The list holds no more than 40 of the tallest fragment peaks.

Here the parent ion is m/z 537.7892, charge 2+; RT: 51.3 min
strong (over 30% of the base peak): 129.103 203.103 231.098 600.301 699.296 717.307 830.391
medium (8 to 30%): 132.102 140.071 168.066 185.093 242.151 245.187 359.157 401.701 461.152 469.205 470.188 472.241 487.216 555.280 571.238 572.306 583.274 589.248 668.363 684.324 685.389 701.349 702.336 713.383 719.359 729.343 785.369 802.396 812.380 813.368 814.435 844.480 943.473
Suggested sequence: TEDDKQLLL, 99%
Modifications: none | Formula: C46H79N11O18 | Monoisotopic mass: 1073.5605 Da | Error: +3.2 ppm | Share of listed intensity explained: 64% | Bonds covered: 6 of 8 | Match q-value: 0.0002 | Organism: Homo sapiens | Precursor neutral mass: 1073.564 Da | Stretches of unproven order: T1-E2
Annotation: y1 132.102, y2 245.187, y7 844.480, b2 231.098, b4 461.152, b5 589.248, b6 717.307, b6++ 359.157, b7 830.391, b8 943.473, b8++ 472.241, b5-H2O 571.238, b6-H2O 699.296, b7-H2O 812.380, b7-NH3 813.368, a2 203.103, a7 802.396, int QL 242.151, int DDKQ 487.216

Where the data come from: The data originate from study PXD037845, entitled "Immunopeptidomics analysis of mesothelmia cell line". The sample was sourced from Homo sapiens. Protease digestion: not performed. MS used: Orbitrap Fusion.